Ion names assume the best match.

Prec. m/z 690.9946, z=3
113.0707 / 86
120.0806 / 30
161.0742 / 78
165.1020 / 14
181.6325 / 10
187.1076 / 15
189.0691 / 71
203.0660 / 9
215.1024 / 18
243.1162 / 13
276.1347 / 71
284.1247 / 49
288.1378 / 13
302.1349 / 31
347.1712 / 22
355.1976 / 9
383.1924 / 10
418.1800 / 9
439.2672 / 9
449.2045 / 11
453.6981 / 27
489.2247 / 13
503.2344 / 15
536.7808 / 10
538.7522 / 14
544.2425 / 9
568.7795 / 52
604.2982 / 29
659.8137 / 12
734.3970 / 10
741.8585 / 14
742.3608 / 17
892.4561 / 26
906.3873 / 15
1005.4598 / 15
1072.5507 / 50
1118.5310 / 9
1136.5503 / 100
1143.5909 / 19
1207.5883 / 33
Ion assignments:
439.27 → y4
734.40 → y7 +GTH
892.46 → y9 +GT
1136.55 → y11 +PM(ox)
568.78 → y11(2+)
1207.59 → y12 +A
604.30 → y12(2+)
741.86 → y14(2+) +FQ
189.07 → b2 +GM
288.14 → b3 +V
1072.55 → y11-CH4SO
1118.53 → y11-H2O
536.78 → y11-CH4SO(2+)
1143.59 → y12-CH4SO
659.81 → y13-NH3(2+)
161.07 → a2
187.11 → int(SV)
203.07 → int(DS)
215.10 → int(VD)
276.13 → int(FQ)
284.12 → int(VDS-H2O)
302.13 → int(VDS)
347.17 → int(FQA)
449.20 → int(DSVF)
120.08 → Imm-F
742.36 → y14(2+) 13C
Shortlist: {"GMVDSVFQAPM(ox)GTGTHHAVL": 0.90}
Calculated mass: 2069.9663 Da | Mass error: -2.1 ppm | Share of listed intensity explained: 76% | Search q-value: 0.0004

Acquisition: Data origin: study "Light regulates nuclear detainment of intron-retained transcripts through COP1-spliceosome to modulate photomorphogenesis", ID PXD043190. Origin (species): Arabidopsis thaliana. Sample conditions: genotype: DCS2 overexpression (YFP tag); treatment: immunoprecipitation bait DCS2 (YFP tag). The enzyme used for digestion was trypsin. Instrument and fragmentation method: Orbitrap Fusion, HCD.